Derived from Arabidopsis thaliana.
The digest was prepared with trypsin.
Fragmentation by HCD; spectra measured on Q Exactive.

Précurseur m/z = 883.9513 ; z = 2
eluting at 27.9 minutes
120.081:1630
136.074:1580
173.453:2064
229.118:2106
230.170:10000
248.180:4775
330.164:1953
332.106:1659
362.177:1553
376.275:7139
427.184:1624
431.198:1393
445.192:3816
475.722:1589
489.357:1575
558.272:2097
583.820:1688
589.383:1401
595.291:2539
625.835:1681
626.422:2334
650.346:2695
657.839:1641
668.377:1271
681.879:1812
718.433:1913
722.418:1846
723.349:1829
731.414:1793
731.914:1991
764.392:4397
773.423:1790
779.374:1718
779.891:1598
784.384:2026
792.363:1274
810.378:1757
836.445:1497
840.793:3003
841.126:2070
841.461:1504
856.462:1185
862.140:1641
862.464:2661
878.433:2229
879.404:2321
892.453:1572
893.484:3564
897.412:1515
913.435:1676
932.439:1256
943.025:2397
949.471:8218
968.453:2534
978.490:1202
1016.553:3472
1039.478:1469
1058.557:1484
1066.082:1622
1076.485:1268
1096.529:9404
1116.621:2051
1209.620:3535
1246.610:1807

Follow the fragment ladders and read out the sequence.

Precursor at m/z 883.9513 and 2+, hence neutral mass 1765.888 Da.

y ladder (C-terminus first), start = water + proton (19.018):
y1 376.275: +357.257 = K(+229.16)
y? 650.346: +274.071 = tentatively C(+57.02) + N, order unknown
y? 764.392: +114.046 = N
y? 892.453: +128.061 = Q
y? 949.471: +57.018 = G
y? 1096.529: +147.058 = F
y? 1209.620: +113.091 = L/I
Last y -> MH+ (whole peptide): 557.28 = a gap that this step does not resolve

Reading from the N-terminal end, the b series starts at a proton (1.007):
b2 229.118: +228.111 = tentatively D + L/I, or E + V, or M + P, order unknown
b3 330.164: +101.046 = T
b4 445.192: +115.028 = D
b5 558.272: +113.080 = L/I

Sequence with mass gaps: {228.111}TDLLFGQN{274.071}K[+229.1629]. Read L as L or I.

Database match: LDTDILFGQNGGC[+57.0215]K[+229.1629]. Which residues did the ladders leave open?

The gap of 228.111 is LD, calculated 228.111.
The gap of 274.071 is GGC[+57.0215], calculated 274.074.
Peptide mass: 1765.887 Da (calculated).

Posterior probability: 99%
Fragment assignments: 120.081 = imm F, 229.118 = b2+, 230.170 = whole tag, 330.164 = b3+, 332.106 = DTD internal, 376.275 = y1+, 427.184 = b4-H2O+, 445.192 = b4+, 558.272 = b5+, 650.346 = y4+, 764.392 = y5+, 892.453 = y6+, 932.439 = y7-NH3+, 949.471 = y7+, 1096.529 = y8+, 1209.620 = y9+